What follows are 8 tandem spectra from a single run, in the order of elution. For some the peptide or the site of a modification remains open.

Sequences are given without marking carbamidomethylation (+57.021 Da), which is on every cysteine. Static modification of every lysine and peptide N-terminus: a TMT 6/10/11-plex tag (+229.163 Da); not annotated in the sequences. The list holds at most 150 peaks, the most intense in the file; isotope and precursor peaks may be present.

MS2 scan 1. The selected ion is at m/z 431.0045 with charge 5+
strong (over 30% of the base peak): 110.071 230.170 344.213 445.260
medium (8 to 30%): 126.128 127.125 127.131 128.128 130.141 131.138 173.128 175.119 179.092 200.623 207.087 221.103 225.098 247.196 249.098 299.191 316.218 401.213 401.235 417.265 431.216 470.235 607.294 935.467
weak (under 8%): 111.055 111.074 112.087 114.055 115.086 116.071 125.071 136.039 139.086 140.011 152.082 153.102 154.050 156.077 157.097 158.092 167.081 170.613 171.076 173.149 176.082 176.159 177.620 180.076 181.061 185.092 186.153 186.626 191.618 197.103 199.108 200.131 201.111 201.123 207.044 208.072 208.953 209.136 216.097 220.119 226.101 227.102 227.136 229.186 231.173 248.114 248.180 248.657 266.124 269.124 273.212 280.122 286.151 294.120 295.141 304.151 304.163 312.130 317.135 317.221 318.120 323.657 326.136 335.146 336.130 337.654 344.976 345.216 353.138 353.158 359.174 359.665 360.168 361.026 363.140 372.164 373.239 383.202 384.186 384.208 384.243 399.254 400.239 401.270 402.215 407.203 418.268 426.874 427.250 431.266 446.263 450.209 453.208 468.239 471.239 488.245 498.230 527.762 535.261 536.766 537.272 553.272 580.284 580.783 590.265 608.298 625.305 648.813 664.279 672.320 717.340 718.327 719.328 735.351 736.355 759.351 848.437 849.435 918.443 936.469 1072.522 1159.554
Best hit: NTPSQHSHSIQHS[Phospho]PER, 99%
Matched intensity: 67%
Interpreted peaks: y1 (175.12); y2 (304.16); y3 (401.21); y3^2+ (201.11); y5^2+ (353.14); b1 (344.21); b2 (445.26); y1-NH3 (158.09); y2-H2O (286.15); y3-H2O (383.20); y3-NH3 (384.19); y4-H3PO4 (470.24); y5-H3PO4 (607.29); y5-H3PO4^2+ (304.15); y6-H3PO4 (735.35); y7-H3PO4 (848.44); y8-H3PO4 (935.47); y8-H3PO4^2+ (468.24); y9-H3PO4 (1072.52); y9-H3PO4^2+ (536.77); y10-H3PO4 (1159.55); y10-H3PO4^2+ (580.28); y11-H3PO4^2+ (648.81); b2-H2O (427.25); a1 (316.22); a2 (417.27); int PS-CO (157.10); int PS-H2O (167.08); int SI-CO (173.13); int PS (185.09); int HS-CO (197.10); int TP (199.11); int SI (201.12); int HS-H2O (207.09); int SQ (216.10); int HS (225.10); int PE (227.10); int QH (266.12); int SHS-H2O (294.12); int SHS (312.13); int SQH-H2O (335.15); int SQH (353.16); int PSQH (450.21); imm(H) (110.07); imm(R-NH3) (112.09); intact tag (230.17); tag reporter (126.13); tag reporter (127.13); tag reporter (127.13); tag reporter (128.13); tag reporter (130.14); tag reporter (131.14); imm(H) M+1 (111.07); int HS M+1 (226.10); intact tag M+1 (231.17); a1 M+1 (317.22); b1 M+1 (345.22); y3 M+1 (402.22); a2 M+1 (418.27); b2 M+1 (446.26); y4-H3PO4 M+1 (471.24); y9-H3PO4^2+ M+1 (537.27); y10-H3PO4^2+ M+1 (580.78); y5-H3PO4 M+1 (608.30); y6-H3PO4 M+1 (736.36); y7-H3PO4 M+1 (849.44); y8-H3PO4 M+1 (936.47)

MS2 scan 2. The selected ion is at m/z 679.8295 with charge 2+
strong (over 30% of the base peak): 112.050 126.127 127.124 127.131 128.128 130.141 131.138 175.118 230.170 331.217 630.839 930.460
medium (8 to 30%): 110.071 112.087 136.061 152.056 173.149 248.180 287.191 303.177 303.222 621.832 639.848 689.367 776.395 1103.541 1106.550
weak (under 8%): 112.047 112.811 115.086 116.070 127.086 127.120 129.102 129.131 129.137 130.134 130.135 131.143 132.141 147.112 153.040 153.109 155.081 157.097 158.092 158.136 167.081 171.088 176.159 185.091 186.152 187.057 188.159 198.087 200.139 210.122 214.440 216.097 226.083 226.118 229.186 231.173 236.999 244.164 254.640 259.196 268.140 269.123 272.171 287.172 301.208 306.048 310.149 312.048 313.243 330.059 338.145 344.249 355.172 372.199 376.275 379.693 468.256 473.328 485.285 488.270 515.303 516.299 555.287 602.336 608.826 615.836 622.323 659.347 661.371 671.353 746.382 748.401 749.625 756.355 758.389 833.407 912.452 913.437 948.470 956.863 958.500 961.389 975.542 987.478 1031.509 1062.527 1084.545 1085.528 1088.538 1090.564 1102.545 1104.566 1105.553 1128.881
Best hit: TPSSSSLS[Phospho]QR, 99%
Matched intensity: 65%
Interpreted peaks: y1 (175.12); y2 (303.18); b1 (331.22); b3 (515.30); b4 (602.34); b5 (689.37); b6 (776.40); y1-NH3 (158.09); y3-H3PO4 (372.20); y4-H3PO4 (485.29); y6-H3PO4 (659.35); y7-H3PO4 (746.38); y8-H3PO4 (833.41); y9-H3PO4 (930.46); b5-H2O (671.35); b6-H2O (758.39); b8-H3PO4 (958.50); a1 (303.22); a5 (661.37); a6 (748.40); parent-H3PO4^2+ (630.84); imm(R-NH3) (112.09); intact tag (230.17); tag reporter (126.13); tag reporter (127.12); tag reporter (127.12); tag reporter (127.13); tag reporter (128.13); tag reporter (129.13); tag reporter (129.14); tag reporter (130.13); tag reporter (130.14); tag reporter (130.14); tag reporter (131.14); tag reporter (131.14); tag reporter M+1 (132.14); intact tag M+1 (231.17)

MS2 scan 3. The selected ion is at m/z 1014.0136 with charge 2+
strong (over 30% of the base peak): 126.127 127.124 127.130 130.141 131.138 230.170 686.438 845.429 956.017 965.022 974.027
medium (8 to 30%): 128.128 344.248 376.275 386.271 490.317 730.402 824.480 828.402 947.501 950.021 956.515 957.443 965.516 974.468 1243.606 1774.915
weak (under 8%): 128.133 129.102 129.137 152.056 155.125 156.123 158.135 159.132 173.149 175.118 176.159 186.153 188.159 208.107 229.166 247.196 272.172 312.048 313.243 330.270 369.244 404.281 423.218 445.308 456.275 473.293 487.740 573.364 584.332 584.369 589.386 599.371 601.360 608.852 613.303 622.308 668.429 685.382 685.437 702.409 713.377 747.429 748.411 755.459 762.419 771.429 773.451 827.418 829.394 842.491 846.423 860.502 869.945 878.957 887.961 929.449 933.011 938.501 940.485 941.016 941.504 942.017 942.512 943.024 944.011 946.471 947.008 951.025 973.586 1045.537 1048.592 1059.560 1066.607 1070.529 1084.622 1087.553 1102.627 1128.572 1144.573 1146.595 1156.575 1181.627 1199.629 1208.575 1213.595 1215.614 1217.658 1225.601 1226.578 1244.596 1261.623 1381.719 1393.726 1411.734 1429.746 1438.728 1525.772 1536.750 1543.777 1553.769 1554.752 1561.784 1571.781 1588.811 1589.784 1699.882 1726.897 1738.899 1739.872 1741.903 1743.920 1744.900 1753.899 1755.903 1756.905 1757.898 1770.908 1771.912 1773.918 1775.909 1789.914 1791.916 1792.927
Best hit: RSQEDEISS[Phospho]PVNK, 95%
Matched intensity: 66%
Interpreted peaks: y1 (376.28); y2 (490.32); y3 (589.39); y4 (686.44); b1 (386.27); b3 (601.36); b4 (730.40); b5 (845.43); b6 (974.47); b6^2+ (487.74); b7 (1087.55); y2-NH3 (473.29); y4-H2O (668.43); y5-H3PO4 (755.46); y6-H3PO4 (842.49); y8-H3PO4 (1084.62); y12-H3PO4 (1543.78); b2-NH3 (456.28); b3-NH3 (584.33); b4-NH3 (713.38); b5-H2O (827.42); b5-NH3 (828.40); b6-NH3 (957.44); b7-NH3 (1070.53); b8-H2O (1156.58); b9-H3PO4 (1243.61); b9-H3PO4^2+ (622.31); b12-H3PO4 (1553.77); a2 (445.31); a3 (573.36); a4 (702.41); a6 (946.47); a7 (1059.56); parent-H3PO4^2+ (965.02); intact tag (230.17); tag reporter (126.13); tag reporter (127.12); tag reporter (127.13); tag reporter (128.13); tag reporter (128.13); tag reporter (129.14); tag reporter (130.14); tag reporter (131.14); parent-H3PO4^2+ M+1 (965.52)

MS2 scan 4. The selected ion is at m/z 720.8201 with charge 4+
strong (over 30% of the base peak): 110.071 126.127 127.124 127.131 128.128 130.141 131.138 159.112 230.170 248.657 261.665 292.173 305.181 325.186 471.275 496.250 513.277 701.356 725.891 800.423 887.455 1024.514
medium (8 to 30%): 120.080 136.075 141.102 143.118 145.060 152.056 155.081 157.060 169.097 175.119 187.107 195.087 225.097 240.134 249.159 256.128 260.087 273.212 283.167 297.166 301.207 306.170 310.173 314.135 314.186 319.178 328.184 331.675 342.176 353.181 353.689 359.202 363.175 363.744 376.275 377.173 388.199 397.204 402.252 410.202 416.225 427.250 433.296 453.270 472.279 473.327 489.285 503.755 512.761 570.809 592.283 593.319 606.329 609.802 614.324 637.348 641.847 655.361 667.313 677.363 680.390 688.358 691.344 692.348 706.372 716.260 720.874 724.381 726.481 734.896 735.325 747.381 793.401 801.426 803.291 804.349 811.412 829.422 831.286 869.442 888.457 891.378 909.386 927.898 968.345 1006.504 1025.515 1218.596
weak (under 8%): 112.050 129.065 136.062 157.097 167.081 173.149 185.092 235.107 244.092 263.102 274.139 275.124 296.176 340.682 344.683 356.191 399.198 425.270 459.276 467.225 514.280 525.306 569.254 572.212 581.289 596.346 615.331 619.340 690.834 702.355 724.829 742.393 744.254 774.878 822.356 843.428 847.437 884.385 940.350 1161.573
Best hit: ATS[Phospho]PSSSVSGDFDDGHHSVSTPGPSR, 80%; else ATSPS[Phospho]SSVSGDFDDGHHSVSTPGPSR, 15%
Same sequence; the site is what is uncertain.
Interpreted peaks, taking the likeliest candidate: y1 (175.12); y3 (359.20); y4 (416.23); y5 (513.28); y6 (614.32); y7 (701.36); y8 (800.42); y9 (887.46); y10 (1024.51); y10^2+ (512.76); y10^3+ (342.18); y11 (1161.57); y11^2+ (581.29); y12 (1218.60); y12^2+ (609.80); y13^2+ (667.31); y14^2+ (724.83); y17^2+ (884.39); y18^2+ (927.90); b1 (301.21); b2 (402.25); b3 (569.25); b22^3+ (822.36); y4-NH3 (399.20); y5-NH3 (496.25); y9-H2O (869.44); y10-H2O (1006.50); y10-H2O^2+ (503.76); b3-H3PO4 (471.28); b5-H3PO4 (655.36); b5-H2O (735.33); b6-H3PO4 (742.39); b7-H3PO4 (829.42); b7-H2O (909.39); a1 (273.21); int SG (145.06); int PG (155.08); int PS-CO (157.10); int SV-CO (159.11); int PS-H2O (167.08); int SV-H2O (169.10); int PS (185.09); int SV (187.11); int GH (195.09); int HS (225.10); int DF-CO (235.11); int TPG (256.13); int SGD (260.09); int DF (263.10); int SSV (274.14); int HH (275.12); int TPGP (353.18); imm(H) (110.07); imm(F) (120.08); intact tag (230.17); tag reporter (126.13); tag reporter (127.12); tag reporter (127.13); tag reporter (128.13); tag reporter (130.14); tag reporter (131.14); b3-H3PO4 M+1 (472.28); y5 M+1 (514.28); y6 M+1 (615.33); y7 M+1 (702.36); y8 M+1 (801.43); y9 M+1 (888.46); y10 M+1 (1025.52)

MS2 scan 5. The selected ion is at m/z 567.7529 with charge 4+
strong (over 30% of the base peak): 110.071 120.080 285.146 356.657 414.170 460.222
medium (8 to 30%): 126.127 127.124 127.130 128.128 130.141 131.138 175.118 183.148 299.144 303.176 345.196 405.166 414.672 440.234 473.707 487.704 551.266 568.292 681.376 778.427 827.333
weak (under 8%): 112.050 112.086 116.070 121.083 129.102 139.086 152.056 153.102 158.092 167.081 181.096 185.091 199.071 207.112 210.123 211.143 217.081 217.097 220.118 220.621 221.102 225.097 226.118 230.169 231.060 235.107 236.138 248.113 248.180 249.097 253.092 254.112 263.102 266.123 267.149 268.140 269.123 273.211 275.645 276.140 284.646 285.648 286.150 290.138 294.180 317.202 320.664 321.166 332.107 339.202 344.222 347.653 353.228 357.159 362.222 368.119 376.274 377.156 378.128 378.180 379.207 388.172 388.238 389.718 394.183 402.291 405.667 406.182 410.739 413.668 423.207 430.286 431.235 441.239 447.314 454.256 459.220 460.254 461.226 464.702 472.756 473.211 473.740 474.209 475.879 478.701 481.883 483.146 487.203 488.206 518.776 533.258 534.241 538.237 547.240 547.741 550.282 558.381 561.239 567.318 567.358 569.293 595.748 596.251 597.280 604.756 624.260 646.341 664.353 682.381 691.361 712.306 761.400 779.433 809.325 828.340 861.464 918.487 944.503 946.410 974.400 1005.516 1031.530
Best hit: DDHDDFFSTT[Phospho]PLQHQR, 80%; else DDHDDFFS[Phospho]TTPLQHQR, 15%
Same sequence; the site is what is uncertain.
Interpreted peaks, taking the likeliest candidate: y1 (175.12); y2 (303.18); y3 (440.23); y3^2+ (220.62); y4^2+ (284.65); y5 (681.38); y6 (778.43); y6^2+ (389.72); b1 (345.20); b2 (460.22); b3 (597.28); b3^2+ (299.14); b4 (712.31); b4^2+ (356.66); b5 (827.33); b5^2+ (414.17); b6 (974.40); b6^2+ (487.70); b7^2+ (561.24); b8^2+ (604.76); y1-NH3 (158.09); y3-NH3 (423.21); y4-H2O (550.28); y4-NH3 (551.27); y4-NH3^2+ (276.14); y5-NH3 (664.35); y6-NH3 (761.40); y7-H3PO4 (861.46); y7-H3PO4^2+ (431.24); b3-H2O^2+ (290.14); b4-H2O^2+ (347.65); b5-H2O (809.33); b5-H2O^2+ (405.17); b6-H2O^2+ (478.70); b8-H2O^2+ (595.75); a1 (317.20); a6 (946.41); int PL-CO (183.15); int FS-CO (207.11); int PL (211.14); int FS-H2O (217.10); int DH-CO (225.10); int DD (231.06); int FS (235.11); int DH (253.09); int DF (263.10); int QH (266.12); int PLQ (339.20); int DHD (368.12); int DDF (378.13); int LQH (379.21); int QHQ (394.18); int DHDD (483.15); imm(H) (110.07); imm(R-NH3) (112.09); imm(F) (120.08); intact tag (230.17); tag reporter (126.13); tag reporter (127.12); tag reporter (127.13); tag reporter (128.13); tag reporter (130.14); tag reporter (131.14); imm(F) M+1 (121.08); b4^2+ M+1 (357.16); b5-H2O^2+ M+1 (405.67); b5^2+ M+1 (414.67); y3 M+1 (441.24); b2 M+1 (461.23); b6^2+ M+1 (488.21); b8-H2O^2+ M+1 (596.25); y5 M+1 (682.38); y6 M+1 (779.43); b5 M+1 (828.34)

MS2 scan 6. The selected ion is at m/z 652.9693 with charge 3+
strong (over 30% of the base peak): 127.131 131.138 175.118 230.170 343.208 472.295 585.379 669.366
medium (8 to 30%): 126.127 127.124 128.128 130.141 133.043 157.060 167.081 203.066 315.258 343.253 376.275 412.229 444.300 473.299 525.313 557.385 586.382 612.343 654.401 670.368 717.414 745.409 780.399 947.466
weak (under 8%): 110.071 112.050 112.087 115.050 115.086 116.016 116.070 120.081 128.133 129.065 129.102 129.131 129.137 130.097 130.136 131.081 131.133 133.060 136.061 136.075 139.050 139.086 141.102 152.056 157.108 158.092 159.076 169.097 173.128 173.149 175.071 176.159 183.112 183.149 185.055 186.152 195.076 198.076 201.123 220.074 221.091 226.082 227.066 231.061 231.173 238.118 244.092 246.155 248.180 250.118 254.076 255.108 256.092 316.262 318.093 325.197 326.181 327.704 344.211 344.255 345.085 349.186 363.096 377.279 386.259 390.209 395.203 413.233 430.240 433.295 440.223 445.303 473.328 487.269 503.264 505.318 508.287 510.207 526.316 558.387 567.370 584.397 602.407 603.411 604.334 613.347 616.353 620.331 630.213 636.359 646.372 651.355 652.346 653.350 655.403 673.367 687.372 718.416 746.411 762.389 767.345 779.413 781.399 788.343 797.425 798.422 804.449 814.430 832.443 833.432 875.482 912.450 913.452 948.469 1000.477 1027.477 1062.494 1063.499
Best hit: LELCSDDQGSLS[Phospho]PAR, 99%
Matched intensity: 76%
Interpreted peaks: y1 (175.12); y2 (246.16); y3 (343.21); y4 (510.21); y7 (767.35); b1 (343.25); b2 (472.30); b3 (585.38); b4 (745.41); b5 (832.44); b6 (947.47); b7 (1062.49); y1-H2O (157.11); y1-NH3 (158.09); y3-H2O (325.20); y3-NH3 (326.18); y4-H3PO4 (412.23); y5-H3PO4 (525.31); y6-H3PO4 (612.34); y7-H3PO4 (669.37); y8-H3PO4 (797.43); y9-H3PO4 (912.45); y10-H3PO4 (1027.48); b3-H2O (567.37); b5-H2O (814.43); a1 (315.26); a2 (444.30); a3 (557.39); a4 (717.41); a5 (804.45); int PA-CO (141.10); int PA (169.10); int SL-CO (173.13); int SD-CO (175.07); int SL-H2O (183.11); int SD-H2O (185.06); int SL (201.12); int SD (203.07); int DD (231.06); int DQ (244.09); int SDD (318.09); int CSD-H2O (345.09); int CSD (363.10); imm(R-NH3) (112.09); imm(C(cam)) (133.04); intact tag (230.17); tag reporter (126.13); tag reporter (127.12); tag reporter (127.13); tag reporter (128.13); tag reporter (128.13); tag reporter (129.13); tag reporter (129.14); tag reporter (130.14); tag reporter (130.14); tag reporter (131.13); tag reporter (131.14); intact tag M+1 (231.17); a1 M+1 (316.26); y3 M+1 (344.21); b1 M+1 (344.26); y4-H3PO4 M+1 (413.23); a2 M+1 (445.30); b2 M+1 (473.30); y5-H3PO4 M+1 (526.32); a3 M+1 (558.39); b3 M+1 (586.38); y6-H3PO4 M+1 (613.35); y7-H3PO4 M+1 (670.37); a4 M+1 (718.42); b4 M+1 (746.41); y8-H3PO4 M+1 (798.42); y9-H3PO4 M+1 (913.45); b6 M+1 (948.47); b7 M+1 (1063.50)

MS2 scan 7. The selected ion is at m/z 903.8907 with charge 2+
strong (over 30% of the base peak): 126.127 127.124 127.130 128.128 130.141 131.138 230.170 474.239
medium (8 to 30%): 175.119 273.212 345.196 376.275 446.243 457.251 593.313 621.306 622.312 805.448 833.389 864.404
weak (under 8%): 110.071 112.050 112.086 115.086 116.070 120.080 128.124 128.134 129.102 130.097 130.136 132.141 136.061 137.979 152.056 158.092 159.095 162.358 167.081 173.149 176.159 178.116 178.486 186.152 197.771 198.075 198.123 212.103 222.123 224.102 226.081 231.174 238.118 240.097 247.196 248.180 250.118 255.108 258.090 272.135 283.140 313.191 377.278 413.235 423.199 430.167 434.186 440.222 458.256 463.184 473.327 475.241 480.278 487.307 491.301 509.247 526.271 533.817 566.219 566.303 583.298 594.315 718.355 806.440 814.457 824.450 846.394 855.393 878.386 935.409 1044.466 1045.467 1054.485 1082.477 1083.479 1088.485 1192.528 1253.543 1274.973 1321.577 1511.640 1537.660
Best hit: DEFPCGFTS[Phospho]PANR, 98%
Matched intensity: 69%
Interpreted peaks: y1 (175.12); y4 (457.25); b1 (345.20); b2 (474.24); b3 (621.31); b4 (718.36); b5 (878.39); b6 (935.41); b7 (1082.48); y1-NH3 (158.09); y2-NH3 (272.14); y4-NH3 (440.22); y5-H3PO4 (526.27); y10-H3PO4 (1088.49); a2 (446.24); a3 (593.31); a7 (1054.49); int PAN (283.14); imm(R-NH3) (112.09); imm(F) (120.08); intact tag (230.17); tag reporter (126.13); tag reporter (127.12); tag reporter (127.13); tag reporter (128.12); tag reporter (128.13); tag reporter (128.13); tag reporter (130.14); tag reporter (130.14); tag reporter (131.14); tag reporter M+1 (132.14); intact tag M+1 (231.17); y4 M+1 (458.26); b2 M+1 (475.24); a3 M+1 (594.32); b3 M+1 (622.31)

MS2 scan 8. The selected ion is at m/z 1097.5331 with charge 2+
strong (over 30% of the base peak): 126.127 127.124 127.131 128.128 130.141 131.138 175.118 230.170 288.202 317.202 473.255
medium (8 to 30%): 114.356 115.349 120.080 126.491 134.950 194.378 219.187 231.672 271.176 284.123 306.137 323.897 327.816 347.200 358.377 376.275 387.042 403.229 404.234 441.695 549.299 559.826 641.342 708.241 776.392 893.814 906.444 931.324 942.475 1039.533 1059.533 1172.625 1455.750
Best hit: SSS[Phospho]PAPADIAQTVQEDLR, 98%
Matched intensity: 74%
Interpreted peaks: y1 (175.12); y2 (288.20); y3 (403.23); y9 (1059.53); y10 (1172.63); y13 (1455.75); b1 (317.20); b2 (404.23); y2-NH3 (271.18); b3-H3PO4 (473.26); b5-H3PO4 (641.34); int PAD (284.12); intact tag (230.17); tag reporter (126.13); tag reporter (127.12); tag reporter (127.13); tag reporter (128.13); tag reporter (130.14); tag reporter (131.14)

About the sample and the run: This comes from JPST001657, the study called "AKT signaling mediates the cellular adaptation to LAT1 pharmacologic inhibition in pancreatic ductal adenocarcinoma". Taxon: Homo sapiens. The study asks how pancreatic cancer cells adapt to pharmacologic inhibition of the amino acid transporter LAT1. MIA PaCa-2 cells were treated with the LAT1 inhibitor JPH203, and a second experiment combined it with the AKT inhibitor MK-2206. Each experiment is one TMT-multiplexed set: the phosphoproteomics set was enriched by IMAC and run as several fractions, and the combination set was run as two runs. Cell lysates digested, labelled with tandem mass tags, phosphopeptides enriched by immobilized metal affinity chromatography (stepwise elution fractions); LC-MS/MS on a Q Exactive with MS2-based TMT quantitation. The protein sample was treated with trypsin for digestion. Run on Q Exactive.